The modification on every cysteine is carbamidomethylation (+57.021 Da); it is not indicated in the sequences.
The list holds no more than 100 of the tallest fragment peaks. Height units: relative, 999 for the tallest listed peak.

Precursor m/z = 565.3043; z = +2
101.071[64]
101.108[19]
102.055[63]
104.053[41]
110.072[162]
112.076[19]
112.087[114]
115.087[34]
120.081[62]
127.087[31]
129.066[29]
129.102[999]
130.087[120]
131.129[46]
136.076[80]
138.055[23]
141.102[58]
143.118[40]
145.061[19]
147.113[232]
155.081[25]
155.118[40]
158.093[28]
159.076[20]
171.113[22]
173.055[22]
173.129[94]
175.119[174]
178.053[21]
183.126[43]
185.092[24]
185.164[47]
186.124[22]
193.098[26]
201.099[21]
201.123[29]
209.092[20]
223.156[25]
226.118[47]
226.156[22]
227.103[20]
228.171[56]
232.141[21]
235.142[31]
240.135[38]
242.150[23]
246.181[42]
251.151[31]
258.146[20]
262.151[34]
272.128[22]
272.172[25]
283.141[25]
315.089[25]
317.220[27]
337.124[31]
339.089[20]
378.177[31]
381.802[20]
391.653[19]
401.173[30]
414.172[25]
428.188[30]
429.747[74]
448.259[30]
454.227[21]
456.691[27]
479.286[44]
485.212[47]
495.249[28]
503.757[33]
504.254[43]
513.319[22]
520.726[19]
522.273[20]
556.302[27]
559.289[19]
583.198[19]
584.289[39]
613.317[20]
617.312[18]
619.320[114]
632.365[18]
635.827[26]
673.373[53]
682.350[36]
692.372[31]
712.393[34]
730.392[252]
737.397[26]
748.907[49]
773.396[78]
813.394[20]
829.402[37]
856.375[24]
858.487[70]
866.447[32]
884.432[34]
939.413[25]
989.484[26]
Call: GDVKGPQMAVK (confidence 99%)
Error: -1.8 ppm
Intensity explained: 45%
Stretches of unproven order: G1-D2, P6-Q7
Peak assignments: 101.071 -> immonium Q, 101.108 -> immonium K, 104.053 -> immonium M, 129.102 -> y1-H2O, 130.087 -> y1-NH3, 145.061 -> a2, 147.113 -> y1, 173.055 -> b2, 228.171 -> y2-H2O, 246.181 -> y2, 272.128 -> b3, 283.141 -> int(GPQ), 317.220 -> y3, 429.747 -> y8(2+), 448.259 -> y4, 479.286 -> y9(2+), 556.302 -> precursor-H2O(2+), 559.289 -> y5-NH3, 673.373 -> y6, 682.350 -> b7, 730.392 -> y7, 813.394 -> b8, 858.487 -> y8, 884.432 -> b9

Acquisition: The sample is from Mus musculus. Protease: trypsin. Tandem mass spectra were obtained on Q Exactive.